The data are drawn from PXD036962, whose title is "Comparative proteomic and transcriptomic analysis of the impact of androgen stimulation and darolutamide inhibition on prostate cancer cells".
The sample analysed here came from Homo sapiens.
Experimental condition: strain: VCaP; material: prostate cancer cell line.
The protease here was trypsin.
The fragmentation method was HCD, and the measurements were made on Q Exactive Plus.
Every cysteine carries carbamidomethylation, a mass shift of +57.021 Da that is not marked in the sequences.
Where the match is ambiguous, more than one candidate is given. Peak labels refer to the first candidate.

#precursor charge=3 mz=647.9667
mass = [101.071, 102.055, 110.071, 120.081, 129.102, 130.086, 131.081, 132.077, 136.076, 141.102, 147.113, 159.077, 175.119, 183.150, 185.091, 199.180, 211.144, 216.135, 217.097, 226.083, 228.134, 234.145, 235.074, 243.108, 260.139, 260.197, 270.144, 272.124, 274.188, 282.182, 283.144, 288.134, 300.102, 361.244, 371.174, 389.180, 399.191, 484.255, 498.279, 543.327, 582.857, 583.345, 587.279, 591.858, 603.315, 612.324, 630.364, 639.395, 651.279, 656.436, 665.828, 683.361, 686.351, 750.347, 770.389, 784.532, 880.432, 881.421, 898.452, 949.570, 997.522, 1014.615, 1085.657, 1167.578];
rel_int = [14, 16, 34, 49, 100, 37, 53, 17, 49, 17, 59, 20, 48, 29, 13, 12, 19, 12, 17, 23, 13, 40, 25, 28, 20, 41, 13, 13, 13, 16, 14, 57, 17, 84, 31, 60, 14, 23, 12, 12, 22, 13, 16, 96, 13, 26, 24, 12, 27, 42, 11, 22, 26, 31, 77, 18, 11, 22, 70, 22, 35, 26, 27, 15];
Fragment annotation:
175.12,y1
274.19,y2
498.28,y4
612.32,y5
683.36,y6
770.39,y7
898.45,y8
997.52,y9
159.08,b2
881.42,y8-NH3
131.08,a2
101.07,imm. Q
110.07,imm. H
120.08,imm. F
136.08,imm. Y
Peptide: SANQFYSM(ox)VQSANSHVR 90% or SANNFYSM(ox)IQSANSHVR 10%
Modifications: oxidation on M8 | Monoisotopic mass: 1940.8799 Da | Share of listed intensity explained: 29% | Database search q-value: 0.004 | Species: Homo sapiens | Neutral mass: 1940.878 Da | Order not fixed by the main ion series: S1-A2, N3-M8, S14-H15
Probable co-eluting peptide: LPATEKPVLLSK (2+, m/z 648.40): y1 147.11, b2 211.14, y2 234.15, b3 282.18, y6 656.44, y7 784.53, b9 949.57, y10 1085.66